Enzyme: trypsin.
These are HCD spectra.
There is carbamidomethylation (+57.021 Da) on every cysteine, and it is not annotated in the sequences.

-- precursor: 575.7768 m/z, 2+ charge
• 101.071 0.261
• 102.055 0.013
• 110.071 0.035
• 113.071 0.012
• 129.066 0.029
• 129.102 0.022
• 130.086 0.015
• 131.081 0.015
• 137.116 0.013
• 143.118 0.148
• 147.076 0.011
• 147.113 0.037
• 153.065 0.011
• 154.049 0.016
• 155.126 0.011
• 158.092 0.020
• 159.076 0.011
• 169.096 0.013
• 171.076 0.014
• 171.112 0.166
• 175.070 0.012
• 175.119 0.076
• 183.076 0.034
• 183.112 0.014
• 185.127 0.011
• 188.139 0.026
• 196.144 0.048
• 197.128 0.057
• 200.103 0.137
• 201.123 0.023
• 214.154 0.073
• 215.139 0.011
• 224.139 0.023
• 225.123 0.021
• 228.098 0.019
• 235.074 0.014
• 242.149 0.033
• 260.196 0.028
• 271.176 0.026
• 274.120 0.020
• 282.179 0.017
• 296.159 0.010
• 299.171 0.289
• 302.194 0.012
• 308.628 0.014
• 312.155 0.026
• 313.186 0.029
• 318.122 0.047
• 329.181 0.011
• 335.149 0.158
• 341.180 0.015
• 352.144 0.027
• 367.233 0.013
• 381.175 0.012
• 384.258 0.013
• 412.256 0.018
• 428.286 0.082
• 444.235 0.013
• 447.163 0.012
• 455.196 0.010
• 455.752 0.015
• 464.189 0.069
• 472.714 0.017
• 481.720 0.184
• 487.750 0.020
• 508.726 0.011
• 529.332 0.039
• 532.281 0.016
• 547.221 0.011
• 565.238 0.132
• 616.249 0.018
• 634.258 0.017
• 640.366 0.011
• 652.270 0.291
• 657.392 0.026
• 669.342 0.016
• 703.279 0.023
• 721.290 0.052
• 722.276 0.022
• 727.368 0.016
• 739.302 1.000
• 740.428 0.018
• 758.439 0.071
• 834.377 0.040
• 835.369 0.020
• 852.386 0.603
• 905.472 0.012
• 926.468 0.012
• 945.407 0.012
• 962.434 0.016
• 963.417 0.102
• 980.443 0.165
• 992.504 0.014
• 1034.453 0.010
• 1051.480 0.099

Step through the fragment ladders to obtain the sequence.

Precursor record: m/z 575.7768 | charge 2+ | neutral mass 1149.539 Da.

Here is the y series, read from the C-terminus and starting from water plus a proton (19.018):
y1 175.119: +156.101 = R
y2 335.149: +160.030 = C(+57.02)
y3 464.189: +129.040 = E
y4 565.238: +101.049 = T
y5 652.270: +87.032 = S
y6 739.302: +87.032 = S
y7 852.386: +113.084 = L/I
y8 980.443: +128.057 = Q
y9 1051.480: +71.037 = A
From the final y ion to the full peptide (MH+): 99.07 = V

b series | from N-terminus | start H+ (1.007):
b2 171.112: +170.105 = a gap that fits A + V, or G + L/I (order open)
b3 299.171: +128.059 = Q
b4 412.256: +113.085 = L/I

The matched sequence, VAQLSSTECR, has a theoretical mass of 1149.545 Da. The mass differences alone cannot distinguish L from I.

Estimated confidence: 0.99
Peak assignments:
- 101.07: Imm-Q
- 102.06: Imm-E
- 143.12: a2
- 147.08: int SS-CO
- 158.09: y1-NH3
- 171.11: b2
- 175.07: int SS
- 175.12: y1
- 183.11: int LS-H2O
- 200.10: int AQ
- 201.12: int LS
- 214.15: int QL-CO
- 242.15: int QL
- 271.18: a3
- 299.17: b3
- 313.19: int AQL
- 318.12: y2-NH3
- 329.18: int QLS
- 335.15: y2
- 384.26: a4
- 412.26: b4
- 447.16: y3-NH3
- 464.19: y3
- 481.72: y8-H2O^2+
- 565.24: y4
- 634.26: y5-H2O
- 652.27: y5
- 721.29: y6-H2O
- 722.28: y6-NH3
- 739.30: y6
- 834.38: y7-H2O
- 852.39: y7
- 962.43: y8-H2O
- 963.42: y8-NH3
- 980.44: y8
- 1034.45: y9-NH3
- 1051.48: y9